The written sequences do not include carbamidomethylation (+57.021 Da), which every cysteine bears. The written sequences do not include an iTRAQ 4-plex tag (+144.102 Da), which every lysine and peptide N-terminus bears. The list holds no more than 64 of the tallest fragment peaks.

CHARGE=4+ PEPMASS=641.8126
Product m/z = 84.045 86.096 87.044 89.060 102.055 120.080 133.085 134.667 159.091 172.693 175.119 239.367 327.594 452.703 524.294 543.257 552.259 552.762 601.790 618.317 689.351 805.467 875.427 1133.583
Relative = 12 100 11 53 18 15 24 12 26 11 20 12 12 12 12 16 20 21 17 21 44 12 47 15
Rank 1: ELHSEFSEVMNEIWASDQIR, very likely
Mods: only the fixed ones
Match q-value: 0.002
Precursor neutral mass: 2563.221 Da
Explained peaks: 84.045 is immonium E-H2O, 86.096 is immonium L/I, 102.055 is immonium E, 120.080 is immonium F, 159.091 is immonium W, 175.119 is y1, 524.294 is b3, 543.257 is b8-H2O++, 552.259 is b8++, 552.762 is b8++ M+1, 601.790 is b9++, 618.317 is y5, 689.351 is y6, 875.427 is y7

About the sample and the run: Sample details: organism: Helicobacter pylori. The protease here was trypsin.